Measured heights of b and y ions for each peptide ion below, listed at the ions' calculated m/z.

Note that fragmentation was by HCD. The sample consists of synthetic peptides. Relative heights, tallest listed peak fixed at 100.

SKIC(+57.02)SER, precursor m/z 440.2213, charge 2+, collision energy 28
664.308;100% [y5]
551.224;52% [y4]
216.134;35% [b2]
396.705;18% [y6^2]
329.218;12% [b3]
391.194;8% [y3]
175.119;5% [y1]
332.658;3% [y5^2]
489.249;2% [b4]
705.324;1% [b6]
304.162;1% [y2]

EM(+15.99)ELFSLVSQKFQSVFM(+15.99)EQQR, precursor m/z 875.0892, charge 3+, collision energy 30
979.494;100% [y16^2]
1053.028;91% [y17^2]
1040.483;81% [y8]
854.383;77% [y6]
879.436;73% [y14^2]
829.901;70% [y13^2]
406.128;52% [b3]
277.085;52% [b2]
1315.610;51% [y10]
1168.542;50% [y9]
722.356;44% [y11^2]
935.978;39% [y15^2]
1109.570;32% [y18^2]
1174.091;19% [y19^2]
175.119;19% [y1]
707.314;17% [y5]
431.236;16% [y3]
560.279;15% [y4]
953.451;13% [y7]
427.695;11% [y6^2]

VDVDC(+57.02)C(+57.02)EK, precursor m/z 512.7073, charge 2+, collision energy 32
925.339;100% [y7]
810.312;94% [y6]
711.244;82% [y5]
215.103;62% [b2]
596.217;48% [y4]
436.186;16% [y3]
405.660;5% [y6^2]
276.155;5% [y2]
147.113;4% [y1]
314.171;2% [b3]
429.198;2% [b4]

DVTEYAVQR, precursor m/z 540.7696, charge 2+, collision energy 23
866.437;100% [y7]
636.346;74% [y5]
433.722;55% [y7^2]
215.103;43% [b2]
765.389;38% [y6]
473.283;32% [y4]
316.150;17% [b3]
402.246;14% [y3]
445.193;12% [b4]
303.178;11% [y2]
679.293;7% [b6]
608.256;5% [b5]
175.119;5% [y1]
778.362;3% [b7]
318.677;2% [y5^2]
483.256;1% [y8^2]
383.198;1% [y6^2]
906.420;1% [b8]

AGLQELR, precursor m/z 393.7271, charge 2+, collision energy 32
545.304;100% [y4]
417.246;42% [y3]
288.203;40% [y2]
715.410;33% [y6]
175.119;26% [y1]
658.388;18% [y5]
242.150;11% [b3]
129.066;10% [b2]
273.156;3% [y4^2]
329.698;3% [y5^2]
370.208;1% [b4]
358.208;1% [y6^2]